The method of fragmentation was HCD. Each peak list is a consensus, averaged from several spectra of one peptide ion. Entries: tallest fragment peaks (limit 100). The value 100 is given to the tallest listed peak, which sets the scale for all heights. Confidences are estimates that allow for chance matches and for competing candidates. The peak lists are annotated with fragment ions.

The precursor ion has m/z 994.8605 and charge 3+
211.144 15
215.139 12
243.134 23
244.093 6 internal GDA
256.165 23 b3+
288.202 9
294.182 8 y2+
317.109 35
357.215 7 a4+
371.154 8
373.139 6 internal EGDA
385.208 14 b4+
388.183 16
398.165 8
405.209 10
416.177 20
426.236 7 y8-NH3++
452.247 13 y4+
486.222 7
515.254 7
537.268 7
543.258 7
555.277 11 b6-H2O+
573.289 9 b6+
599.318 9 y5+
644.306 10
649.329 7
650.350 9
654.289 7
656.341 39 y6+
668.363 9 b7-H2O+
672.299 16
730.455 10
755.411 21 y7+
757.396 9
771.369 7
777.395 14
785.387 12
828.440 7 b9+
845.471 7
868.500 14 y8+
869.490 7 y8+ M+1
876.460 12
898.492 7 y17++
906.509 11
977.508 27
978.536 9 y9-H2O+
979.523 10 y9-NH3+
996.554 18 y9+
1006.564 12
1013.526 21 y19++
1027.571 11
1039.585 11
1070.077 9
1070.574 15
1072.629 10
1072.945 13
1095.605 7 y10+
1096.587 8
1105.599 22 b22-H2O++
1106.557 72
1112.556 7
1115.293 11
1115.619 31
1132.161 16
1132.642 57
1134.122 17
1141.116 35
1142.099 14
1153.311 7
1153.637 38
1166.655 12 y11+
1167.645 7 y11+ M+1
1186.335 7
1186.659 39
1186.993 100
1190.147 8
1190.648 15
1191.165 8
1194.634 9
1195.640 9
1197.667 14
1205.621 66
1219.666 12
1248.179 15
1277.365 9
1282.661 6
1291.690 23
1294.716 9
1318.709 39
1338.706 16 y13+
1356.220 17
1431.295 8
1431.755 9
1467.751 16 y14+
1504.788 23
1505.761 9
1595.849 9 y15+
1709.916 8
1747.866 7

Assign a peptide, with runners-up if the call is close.
AALESTLAAI[Oxidation]TESLKEGDAVQLVGFGTFK
Certainty: near certain, 99%

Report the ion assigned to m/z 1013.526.
It is y19++ at m/z 1013.526: the last 19 residues (TESLKEGDAVQLVGFGTFK), charge 2+.

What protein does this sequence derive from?
DNA-binding protein HU-alpha (hupA, P0ACF0), residues 23 to 51.

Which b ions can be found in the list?
b3, b4, b6 and b9.

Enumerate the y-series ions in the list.
y2, y4, y5, y6, y7, y8, y9, y10, y11, y13, y14, y15, y17 and y19.